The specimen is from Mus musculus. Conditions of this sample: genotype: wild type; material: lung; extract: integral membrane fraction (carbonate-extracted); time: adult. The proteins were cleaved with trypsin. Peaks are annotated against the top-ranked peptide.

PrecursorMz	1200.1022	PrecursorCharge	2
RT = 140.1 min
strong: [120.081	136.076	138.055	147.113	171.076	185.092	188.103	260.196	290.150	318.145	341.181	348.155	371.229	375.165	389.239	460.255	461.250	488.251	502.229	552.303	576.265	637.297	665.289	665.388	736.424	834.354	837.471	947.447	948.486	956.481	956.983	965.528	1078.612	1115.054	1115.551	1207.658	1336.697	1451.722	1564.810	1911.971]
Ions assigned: y(1) 147.113, y(2) 260.196, y(3) 389.239, y(4) 552.303, y(5) 665.388, y(6) 736.424, y(7) 837.471, y(8) 965.528, y(9) 1078.612, y(10) 1207.658, y(11) 1336.697, y(12) 1451.722, y(13) 1564.810, y(16) 1911.971, y(16)^2+ 956.481, y(19)^2+ 1115.054, b(4) 341.181, b(5) 488.251, b(9) 948.486, y(3)-18 371.229, a(5) 460.255, P[+15.9949]G internal 171.076, P[+15.9949]A internal 185.092, P[+15.9949]GF internal 318.145, P[+15.9949]AY internal 348.155, P[+15.9949]GFP[+15.9949]A internal 502.229, P[+15.9949]AYLD internal 576.265, P[+15.9949]GFP[+15.9949]AY internal 665.289, Imm-F 120.081, Imm-Y 136.076, y(16)^2+ 13C 956.983, y(19)^2+ 13C 1115.551
Interpretation: GLP[+15.9949]GFP[+15.9949]AYLDEELQTALYEIK - 70%